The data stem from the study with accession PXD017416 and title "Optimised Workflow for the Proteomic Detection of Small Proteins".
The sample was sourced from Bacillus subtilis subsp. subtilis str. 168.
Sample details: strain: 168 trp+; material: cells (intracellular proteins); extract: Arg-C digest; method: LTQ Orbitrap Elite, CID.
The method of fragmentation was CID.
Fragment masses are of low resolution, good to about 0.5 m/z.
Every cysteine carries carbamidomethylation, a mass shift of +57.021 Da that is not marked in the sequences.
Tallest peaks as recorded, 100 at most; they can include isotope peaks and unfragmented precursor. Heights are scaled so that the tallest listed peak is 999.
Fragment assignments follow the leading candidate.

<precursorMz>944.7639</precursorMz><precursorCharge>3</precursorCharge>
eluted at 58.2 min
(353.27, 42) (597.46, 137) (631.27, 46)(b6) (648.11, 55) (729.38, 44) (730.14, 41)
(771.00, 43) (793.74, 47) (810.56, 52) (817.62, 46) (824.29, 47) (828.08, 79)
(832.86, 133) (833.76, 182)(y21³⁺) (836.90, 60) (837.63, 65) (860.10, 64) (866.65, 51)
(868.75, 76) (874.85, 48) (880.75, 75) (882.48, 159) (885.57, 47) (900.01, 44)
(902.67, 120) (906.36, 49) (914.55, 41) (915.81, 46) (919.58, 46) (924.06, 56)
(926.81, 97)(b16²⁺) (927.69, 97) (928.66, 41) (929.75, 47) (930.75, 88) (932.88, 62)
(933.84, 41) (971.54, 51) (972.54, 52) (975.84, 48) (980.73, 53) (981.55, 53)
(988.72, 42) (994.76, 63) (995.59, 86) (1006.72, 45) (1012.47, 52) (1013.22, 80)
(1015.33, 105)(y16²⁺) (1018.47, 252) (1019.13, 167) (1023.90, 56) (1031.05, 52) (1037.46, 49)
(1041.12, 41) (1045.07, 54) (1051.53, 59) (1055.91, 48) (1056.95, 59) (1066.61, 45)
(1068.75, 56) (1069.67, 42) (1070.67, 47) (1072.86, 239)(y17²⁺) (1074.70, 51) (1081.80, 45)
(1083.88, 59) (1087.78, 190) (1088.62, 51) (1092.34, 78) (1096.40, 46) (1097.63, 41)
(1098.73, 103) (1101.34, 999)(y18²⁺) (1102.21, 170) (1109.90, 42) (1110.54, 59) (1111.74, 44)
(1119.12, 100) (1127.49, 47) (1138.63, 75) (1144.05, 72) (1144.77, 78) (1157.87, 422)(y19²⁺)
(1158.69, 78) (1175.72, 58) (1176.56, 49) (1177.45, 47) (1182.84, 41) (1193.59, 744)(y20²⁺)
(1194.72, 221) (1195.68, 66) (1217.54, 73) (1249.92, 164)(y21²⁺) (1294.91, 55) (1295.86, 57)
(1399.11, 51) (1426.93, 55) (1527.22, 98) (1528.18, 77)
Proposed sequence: FSVLALGDSSYEFFCQTGKEFDQ[+0.9840]R - fair; or FSVLALGDSSYEFFCQ[+0.9840]TGKEFDQR - speculative
The site of the modification is ambiguous.
Source protein: Sulfite reductase [NADPH] flavoprotein alpha-component (cysJ, O32214)
Protein positions: 152-175